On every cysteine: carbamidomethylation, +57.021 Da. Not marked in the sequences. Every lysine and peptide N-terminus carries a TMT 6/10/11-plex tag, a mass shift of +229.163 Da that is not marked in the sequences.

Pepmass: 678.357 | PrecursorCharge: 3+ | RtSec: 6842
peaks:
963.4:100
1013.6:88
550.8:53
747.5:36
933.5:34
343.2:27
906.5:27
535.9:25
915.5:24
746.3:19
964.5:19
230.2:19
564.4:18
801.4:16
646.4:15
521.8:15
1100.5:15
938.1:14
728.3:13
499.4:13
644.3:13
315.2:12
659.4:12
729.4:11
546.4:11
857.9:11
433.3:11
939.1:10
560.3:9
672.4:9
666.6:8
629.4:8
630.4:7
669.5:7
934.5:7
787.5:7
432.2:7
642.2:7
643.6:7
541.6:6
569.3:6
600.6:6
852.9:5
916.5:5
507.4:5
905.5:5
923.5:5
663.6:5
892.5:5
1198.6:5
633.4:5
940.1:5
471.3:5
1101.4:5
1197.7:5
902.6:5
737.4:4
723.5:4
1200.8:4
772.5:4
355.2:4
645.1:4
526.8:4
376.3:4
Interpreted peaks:
432.2 → y4
471.3 → a3
499.4 → b3
535.9 → b7++
550.8 → y10++
560.3 → y5
564.4 → b8++
646.4 → b4
659.4 → y6
672.4 → parent-H2O+++
728.3 → b11-H2O++ or y7-H2O
737.4 → b11++
746.3 → y7
747.5 → b5
801.4 → b12++
852.9 → y15++
857.9 → b13++
892.5 → b14-H2O++
905.5 → a6
906.5 → y8
915.5 → b6-H2O
916.5 → b6-H2O isotope
933.5 → b6
934.5 → b6 isotope
963.4 → y9
964.5 → y9 isotope
1100.5 → y10
1101.4 → y10 isotope
Top hit: VAVFTWHGCSVQLSGR
Confidence: 0.99
Mods: only the fixed ones
Formula: C88[13C]4H142N25[15N]O24S
Theoretical neutral mass: 2032.0516 Da
Cleavages seen: 12 of 15
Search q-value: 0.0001
Source protein: Polyribonucleotide 5'-hydroxyl-kinase Clp1 (CLP1, Q92989)
Protein positions: 63-78

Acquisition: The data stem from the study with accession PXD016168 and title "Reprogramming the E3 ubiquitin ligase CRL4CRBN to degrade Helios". Sample organism: Homo sapiens. Conditions of this sample: run type: fraction series; strain: Jurkat; material: cells; health: T-cell acute lymphoblastic leukemia cell line; time: 4 hours; tmt channels: vehicle (DMSO) x3, ALV1 1 µM, ALV2 1 µM; fraction: 6. enzyme=trypsin. The peptide ions were fragmented by CID; the mass spectrometer was Orbitrap Fusion Lumos. MS2 resolution: low (0.5 m/z tolerance).